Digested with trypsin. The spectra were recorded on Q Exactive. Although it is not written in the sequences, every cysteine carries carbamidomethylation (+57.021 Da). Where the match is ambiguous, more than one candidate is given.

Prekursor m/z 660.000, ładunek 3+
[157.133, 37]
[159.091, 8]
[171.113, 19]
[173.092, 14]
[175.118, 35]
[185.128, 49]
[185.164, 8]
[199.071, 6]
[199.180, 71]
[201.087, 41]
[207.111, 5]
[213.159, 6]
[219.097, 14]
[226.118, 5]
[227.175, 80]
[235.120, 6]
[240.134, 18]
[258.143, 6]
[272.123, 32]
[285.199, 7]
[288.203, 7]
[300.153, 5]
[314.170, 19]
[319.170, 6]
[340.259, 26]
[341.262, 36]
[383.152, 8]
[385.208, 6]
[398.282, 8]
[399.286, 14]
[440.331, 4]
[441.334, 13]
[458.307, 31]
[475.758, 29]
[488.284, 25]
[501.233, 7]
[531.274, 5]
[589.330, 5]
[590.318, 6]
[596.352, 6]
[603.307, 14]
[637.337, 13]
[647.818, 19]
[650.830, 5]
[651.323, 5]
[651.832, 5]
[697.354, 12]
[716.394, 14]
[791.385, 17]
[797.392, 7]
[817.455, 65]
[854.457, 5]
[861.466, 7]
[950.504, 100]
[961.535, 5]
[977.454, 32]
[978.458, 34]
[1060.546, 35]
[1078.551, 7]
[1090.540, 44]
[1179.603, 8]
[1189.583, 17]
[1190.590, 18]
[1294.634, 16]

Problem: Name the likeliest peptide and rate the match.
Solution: LAEAAEVDTQPHLDAIER (prob. 99%)

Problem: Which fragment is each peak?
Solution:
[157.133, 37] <a2>
[159.091, 8] <?>
[171.113, 19] <?>
[173.092, 14] <?>
[175.118, 35] <y1>
[185.128, 49] <b2>
[185.164, 8] <?>
[199.071, 6] <?>
[199.180, 71] <?>
[201.087, 41] <?>
[207.111, 5] <?>
[213.159, 6] <?>
[219.097, 14] <?>
[226.118, 5] <?>
[227.175, 80] <?>
[235.120, 6] <?>
[240.134, 18] <?>
[258.143, 6] <?>
[272.123, 32] <int AEA>
[285.199, 7] <?>
[288.203, 7] <?>
[300.153, 5] <int AEV>
[314.170, 19] <b3>
[319.170, 6] <?>
[340.259, 26] <?>
[341.262, 36] <?>
[383.152, 8] <?>
[385.208, 6] <b4>
[398.282, 8] <?>
[399.286, 14] <?>
[440.331, 4] <?>
[441.334, 13] <?>
[458.307, 31] <?>
[475.758, 29] <y8++>
[488.284, 25] <y4>
[501.233, 7] <?>
[531.274, 5] <y9-NH3++>
[589.330, 5] <?>
[590.318, 6] <y10++>
[596.352, 6] <?>
[603.307, 14] <y5>
[637.337, 13] <?>
[647.818, 19] <y11++>
[650.830, 5] <?>
[651.323, 5] <?>
[651.832, 5] <?>
[697.354, 12] <y12++>
[716.394, 14] <y6>
[791.385, 17] <?>
[797.392, 7] <y14++>
[817.455, 65] <?>
[854.457, 5] <?>
[861.466, 7] <?>
[950.504, 100] <y8>
[961.535, 5] <?>
[977.454, 32] <?>
[978.458, 34] <?>
[1060.546, 35] <y9-H2O>
[1078.551, 7] <y9>
[1090.540, 44] <?>
[1179.603, 8] <y10>
[1189.583, 17] <?>
[1190.590, 18] <?>
[1294.634, 16] <y11>
Further peaks fit a co-eluting peptide: LILGESDEVVSR, charge 2, m/z 658.86; its peaks: 227.175 b2 | 340.259 b3 | 589.330 y5 | 791.385 y7 | 977.454 y9 | 1090.540 y10